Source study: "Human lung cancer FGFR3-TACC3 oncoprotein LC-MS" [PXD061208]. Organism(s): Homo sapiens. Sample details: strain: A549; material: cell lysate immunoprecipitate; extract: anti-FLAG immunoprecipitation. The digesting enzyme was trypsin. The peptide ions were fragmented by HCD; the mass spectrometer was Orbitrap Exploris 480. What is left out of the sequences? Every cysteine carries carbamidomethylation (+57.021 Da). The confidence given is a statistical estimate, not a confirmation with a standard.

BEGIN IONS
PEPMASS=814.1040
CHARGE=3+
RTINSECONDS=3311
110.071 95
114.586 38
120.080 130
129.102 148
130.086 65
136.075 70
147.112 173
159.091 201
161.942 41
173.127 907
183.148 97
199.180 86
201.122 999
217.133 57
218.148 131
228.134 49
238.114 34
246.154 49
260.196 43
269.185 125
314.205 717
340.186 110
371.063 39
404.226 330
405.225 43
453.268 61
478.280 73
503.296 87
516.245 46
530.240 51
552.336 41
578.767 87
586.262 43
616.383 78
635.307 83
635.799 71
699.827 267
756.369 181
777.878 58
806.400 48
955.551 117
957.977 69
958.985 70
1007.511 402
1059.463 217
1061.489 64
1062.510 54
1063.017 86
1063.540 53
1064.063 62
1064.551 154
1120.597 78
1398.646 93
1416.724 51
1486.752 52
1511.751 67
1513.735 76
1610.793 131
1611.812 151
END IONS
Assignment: SLLLPFEDRGDLEPLELVWAK (prob. 99%)
Modifications: none | Formula: C114H178N26O33 | Mass error: -6.1 ppm | Matched intensity: 61% | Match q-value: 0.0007 | Precursor neutral mass: 2439.290 Da | Stretches of unproven order: S1-L2, F6-E13, P14-E16
Labelled peaks: y1 (147.112) | y2 (218.148) | y3 (404.226) | y4 (503.296) | y5 (616.383) | y8 (955.551) | y8^2 (478.280) | y16^2 (958.985) | y17^2 (1007.511) | y18^2 (1064.063) | y19^2 (1120.597) | b2 (201.122) | b3 (314.205) | y1-H2O (129.102) | y1-NH3 (130.086) | a2 (173.127) | int LEP (340.186) | int LEPL (453.268) | int PLELV (552.336) | imm F (120.080) | imm W (159.091)